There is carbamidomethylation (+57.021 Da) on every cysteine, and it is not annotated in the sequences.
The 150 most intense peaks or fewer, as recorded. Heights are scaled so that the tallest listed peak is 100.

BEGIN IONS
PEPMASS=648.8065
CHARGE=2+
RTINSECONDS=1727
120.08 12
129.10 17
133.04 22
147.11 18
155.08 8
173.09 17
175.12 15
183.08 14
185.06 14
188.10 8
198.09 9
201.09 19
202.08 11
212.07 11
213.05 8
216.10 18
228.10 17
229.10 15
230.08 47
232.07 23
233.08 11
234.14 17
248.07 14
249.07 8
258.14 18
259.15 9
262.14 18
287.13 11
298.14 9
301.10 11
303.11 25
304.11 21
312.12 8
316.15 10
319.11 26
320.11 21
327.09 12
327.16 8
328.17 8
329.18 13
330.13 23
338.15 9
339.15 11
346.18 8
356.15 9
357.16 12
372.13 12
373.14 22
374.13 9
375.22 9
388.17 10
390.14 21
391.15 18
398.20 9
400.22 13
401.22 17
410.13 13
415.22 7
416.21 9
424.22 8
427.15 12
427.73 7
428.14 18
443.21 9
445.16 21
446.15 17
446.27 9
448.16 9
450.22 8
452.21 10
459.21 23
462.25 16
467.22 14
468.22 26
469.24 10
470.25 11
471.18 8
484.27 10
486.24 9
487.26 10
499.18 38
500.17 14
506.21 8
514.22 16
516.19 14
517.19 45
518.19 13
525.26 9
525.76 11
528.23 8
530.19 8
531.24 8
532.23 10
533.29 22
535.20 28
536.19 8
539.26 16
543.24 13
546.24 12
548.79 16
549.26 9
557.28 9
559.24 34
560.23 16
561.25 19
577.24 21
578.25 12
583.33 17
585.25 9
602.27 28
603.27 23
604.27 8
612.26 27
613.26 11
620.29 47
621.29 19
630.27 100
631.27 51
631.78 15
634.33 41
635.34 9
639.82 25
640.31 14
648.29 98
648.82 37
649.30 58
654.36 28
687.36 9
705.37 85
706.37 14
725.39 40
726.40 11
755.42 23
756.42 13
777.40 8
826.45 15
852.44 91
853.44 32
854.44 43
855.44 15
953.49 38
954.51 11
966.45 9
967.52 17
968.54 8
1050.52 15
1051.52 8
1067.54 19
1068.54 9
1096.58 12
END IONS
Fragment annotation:
147.11  y1
262.14  y2
375.22  y3
462.25  y4
533.29  y5
634.33  y6
705.37  y7
852.44  y8
953.49  y9
1067.54  y10
230.08  b2
445.16  b4
129.10  y1-H2O
687.36  y7-H2O
525.26  y10-H2O(2+)
525.76  y10-NH3(2+)
212.07  b2-H2O
213.05  b2-NH3
327.09  b3-NH3
427.15  b4-H2O
428.14  b4-NH3
202.08  a2
298.14  internal SLD-H2O
316.15  internal SLD
120.08  imm F
635.34  y6 iso1
706.37  y7 iso1
1068.54  y10 iso1
ID: DNNTFATASLDK
Match confidence: high
PTMs: none
Monoisotopic mass: 1295.5994 Da
Observed mass: 1295.598 Da
Residues the ladder does not order: D1-N2

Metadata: Material from Caenorhabditis elegans was analysed. Experimental condition: material: embryos; treatment: heat stress (26 °C); extract: GFP-Trap immunoprecipitation. Protein cleavage by trypsin. Fragmentation by HCD; spectra measured on Orbitrap Exploris 480.